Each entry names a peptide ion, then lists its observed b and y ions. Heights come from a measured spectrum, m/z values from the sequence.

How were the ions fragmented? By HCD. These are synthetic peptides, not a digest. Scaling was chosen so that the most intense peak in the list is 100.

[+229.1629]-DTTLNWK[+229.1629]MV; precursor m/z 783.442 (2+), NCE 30
345.197	34	b1
446.245	17	b2
547.292	21	b3
606.385	20	y3
659.382	100	b7²⁺
660.377	22	b4
724.902	87	b8²⁺
774.419	86	b5
792.464	21	y4
906.507	25	y5
960.499	12	b6
1019.591	10	y6
1120.639	10	y7
1221.686	19	y8

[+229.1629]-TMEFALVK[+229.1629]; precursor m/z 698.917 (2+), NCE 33
331.218	36	b1
376.276	100	y1
462.258	21	b2
475.344	41	y2
588.428	32	y3
591.301	50	b3
659.465	35	y4
738.369	29	b4
809.406	38	b5
922.491	40	b6
935.576	17	y6
1021.559	29	b7
1066.617	18	y7

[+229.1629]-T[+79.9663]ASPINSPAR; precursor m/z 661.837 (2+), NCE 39
175.119	79	y1
246.156	3	y2
343.209	33	y3
377.714	22	y7²⁺
411.184	35	b1
430.241	29	y4
482.221	8	b2
544.284	25	y5
569.253	19	b3
657.368	12	y6
754.421	100	y7
779.390	10	b5
841.453	53	y8
893.433	6	b6
912.490	80	y9

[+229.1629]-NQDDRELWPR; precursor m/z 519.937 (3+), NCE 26
428.743	15	y6²⁺
486.257	100	y7²⁺
587.299	50	b3
643.820	10	b8²⁺
702.326	5	b4

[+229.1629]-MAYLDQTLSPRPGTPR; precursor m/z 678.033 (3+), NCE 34
175.119	42	y1
272.172	9	y2
361.211	16	b1
390.727	12	y7²⁺
432.248	15	b2
434.243	4	y8²⁺
527.294	26	y5
541.309	3	y10²⁺
595.311	26	b3
605.339	100	y11²⁺
708.395	21	b4
719.394	11	y13²⁺
753.403	5	b11²⁺
800.926	7	y14²⁺
823.422	46	b5
830.440	5	b13²⁺
836.444	17	y15²⁺
880.964	5	b14²⁺
929.490	14	b15²⁺
951.481	12	b6
1052.528	5	b7

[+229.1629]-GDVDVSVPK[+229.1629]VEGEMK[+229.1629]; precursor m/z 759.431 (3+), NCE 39
287.192	10	b1
376.276	30	y1
402.219	63	b2
501.287	13	b3
507.316	22	y2
616.314	100	b4
636.359	6	y3
639.878	3	y7²⁺
678.400	20	b9²⁺
688.405	64	y8²⁺
693.380	31	y4
715.382	28	b5
727.935	8	b10²⁺
737.939	7	y9²⁺
781.455	5	y10²⁺
792.456	9	b11²⁺
802.414	52	b6
820.967	2	b12²⁺
822.423	22	y5
830.989	10	y11²⁺
885.488	9	b13²⁺
888.503	3	y12²⁺
901.483	22	b7
921.491	16	y6
938.037	2	y13²⁺
951.008	2	b14²⁺
1375.802	11	y8

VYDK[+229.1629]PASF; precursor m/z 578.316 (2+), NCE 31
166.086	11	y1
253.118	26	y2
263.139	10	b2
324.155	3	y3
368.216	5	b4²⁺
378.166	5	b3
416.742	4	b5²⁺
421.208	46	y4
452.260	3	b6²⁺
495.777	4	b7²⁺
528.782	2	y7²⁺
735.424	100	b4
778.466	31	y5
832.477	2	b5
893.493	64	y6
903.514	13	b6
990.546	2	b7
1056.556	18	y7

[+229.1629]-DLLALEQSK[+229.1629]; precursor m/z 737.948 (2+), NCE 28
345.197	81	b1
376.276	31	y1
458.281	71	b2
463.308	53	y2
571.365	100	b3
591.366	65	y3
642.402	90	b4
720.409	76	y4
755.486	66	b5
833.493	58	y5
884.529	44	b6
904.530	80	y6
1012.588	18	b7
1017.614	31	y7
1099.620	8	b8
1130.698	19	y8